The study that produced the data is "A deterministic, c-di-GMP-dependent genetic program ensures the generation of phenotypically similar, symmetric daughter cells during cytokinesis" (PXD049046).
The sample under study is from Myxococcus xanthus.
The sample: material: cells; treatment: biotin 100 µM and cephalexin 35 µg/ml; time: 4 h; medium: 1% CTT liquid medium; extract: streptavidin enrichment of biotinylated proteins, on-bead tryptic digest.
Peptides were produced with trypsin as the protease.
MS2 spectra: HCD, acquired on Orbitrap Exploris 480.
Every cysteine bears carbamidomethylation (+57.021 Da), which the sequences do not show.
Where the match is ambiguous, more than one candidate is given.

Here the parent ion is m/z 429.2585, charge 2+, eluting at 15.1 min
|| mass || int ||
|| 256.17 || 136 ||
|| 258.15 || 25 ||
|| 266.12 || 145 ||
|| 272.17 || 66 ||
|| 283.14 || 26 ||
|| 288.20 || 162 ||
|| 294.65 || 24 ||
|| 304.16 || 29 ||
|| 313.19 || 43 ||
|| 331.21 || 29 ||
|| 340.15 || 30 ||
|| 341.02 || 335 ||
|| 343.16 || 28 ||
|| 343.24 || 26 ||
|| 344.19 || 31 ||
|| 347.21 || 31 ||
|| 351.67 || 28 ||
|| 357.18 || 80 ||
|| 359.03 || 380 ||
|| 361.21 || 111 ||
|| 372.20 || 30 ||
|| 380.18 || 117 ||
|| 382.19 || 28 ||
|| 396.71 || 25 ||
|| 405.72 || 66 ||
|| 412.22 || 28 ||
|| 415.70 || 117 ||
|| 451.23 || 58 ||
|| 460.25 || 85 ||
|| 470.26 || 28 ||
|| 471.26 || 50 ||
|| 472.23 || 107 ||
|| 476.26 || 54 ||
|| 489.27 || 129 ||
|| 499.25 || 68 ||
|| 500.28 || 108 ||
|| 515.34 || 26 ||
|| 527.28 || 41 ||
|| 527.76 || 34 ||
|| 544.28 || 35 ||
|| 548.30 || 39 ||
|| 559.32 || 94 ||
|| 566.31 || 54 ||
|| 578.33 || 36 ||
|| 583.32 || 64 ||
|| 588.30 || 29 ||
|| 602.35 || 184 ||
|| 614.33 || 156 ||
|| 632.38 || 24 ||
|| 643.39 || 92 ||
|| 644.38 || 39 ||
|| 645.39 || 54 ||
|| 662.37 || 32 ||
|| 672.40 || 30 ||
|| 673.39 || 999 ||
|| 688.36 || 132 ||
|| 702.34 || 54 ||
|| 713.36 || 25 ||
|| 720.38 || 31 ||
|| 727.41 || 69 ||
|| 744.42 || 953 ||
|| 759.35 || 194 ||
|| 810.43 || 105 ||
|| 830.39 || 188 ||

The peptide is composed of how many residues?
A total of 8 residues.

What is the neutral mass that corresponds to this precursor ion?
Using (m/z − 1.00728) × 2, the mass is 856.502 Da.

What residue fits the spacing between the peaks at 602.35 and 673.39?
Gap: 71.04 | Match: alanine (A) | Residue mass: 71.04

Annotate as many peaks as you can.
256.17 b3
313.19 ALQ internal
343.16 QDV internal
344.19 y3-NH3
357.18 LQD internal
361.21 y3
471.26 y4-H2O
489.27 y4
602.35 y5
673.39 y6
744.42 y7

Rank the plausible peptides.
1) IAALQDVK [99%]

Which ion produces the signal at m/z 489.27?
The peak at m/z 489.27 is y4: the last 4 residues (QDVK), charge 1+.

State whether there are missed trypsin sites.
No missed sites.